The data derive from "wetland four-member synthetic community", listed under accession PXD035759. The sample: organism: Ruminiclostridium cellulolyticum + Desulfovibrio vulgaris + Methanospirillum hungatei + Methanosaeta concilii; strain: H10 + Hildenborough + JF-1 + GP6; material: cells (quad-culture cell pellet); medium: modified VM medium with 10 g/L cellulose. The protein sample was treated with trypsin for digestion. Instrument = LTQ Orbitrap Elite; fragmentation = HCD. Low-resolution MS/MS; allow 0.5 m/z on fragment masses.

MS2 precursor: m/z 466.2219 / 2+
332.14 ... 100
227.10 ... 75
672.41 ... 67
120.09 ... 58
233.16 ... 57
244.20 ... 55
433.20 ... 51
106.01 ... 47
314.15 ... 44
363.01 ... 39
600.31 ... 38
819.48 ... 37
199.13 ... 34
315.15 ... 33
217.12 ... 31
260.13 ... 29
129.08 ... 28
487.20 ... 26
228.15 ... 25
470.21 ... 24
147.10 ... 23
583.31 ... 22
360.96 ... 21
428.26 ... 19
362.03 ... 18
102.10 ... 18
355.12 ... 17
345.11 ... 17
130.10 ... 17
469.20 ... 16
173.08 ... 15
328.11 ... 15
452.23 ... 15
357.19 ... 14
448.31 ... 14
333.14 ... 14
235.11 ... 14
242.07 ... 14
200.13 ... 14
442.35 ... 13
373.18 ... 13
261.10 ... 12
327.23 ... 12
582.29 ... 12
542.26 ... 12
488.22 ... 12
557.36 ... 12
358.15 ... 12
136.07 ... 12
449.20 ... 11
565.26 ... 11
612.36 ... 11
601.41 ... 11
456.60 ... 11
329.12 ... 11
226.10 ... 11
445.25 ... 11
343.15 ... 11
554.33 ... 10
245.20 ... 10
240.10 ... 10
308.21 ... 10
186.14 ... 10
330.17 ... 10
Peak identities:
mz,ion
332.14,y3+
672.41,y6+
106.01,y1+
314.15,y3-H2O+
600.31,b6+
217.12,y2-H2O+
260.13,b3+
487.20,b5+
470.21,b5-NH3+
583.31,b6-NH3+
355.12,b4-H2O+
469.20,b5-H2O+
173.08,b2+
235.11,y2+
242.07,b3-H2O+
373.18,b4+
582.29,b6-H2O+
542.26,y5-NH3+
601.41,b6+ 13C
445.25,y4+
Likeliest peptide: DGSLNIPES
How sure: 99%
Modifications: none; Chemical formula: C38H62N10O17; Explained intensity: 38%; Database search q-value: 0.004; Precursor neutral mass: 930.429 Da; Termini: one end was not made by the enzyme; Residues the ladder does not order: D1-G2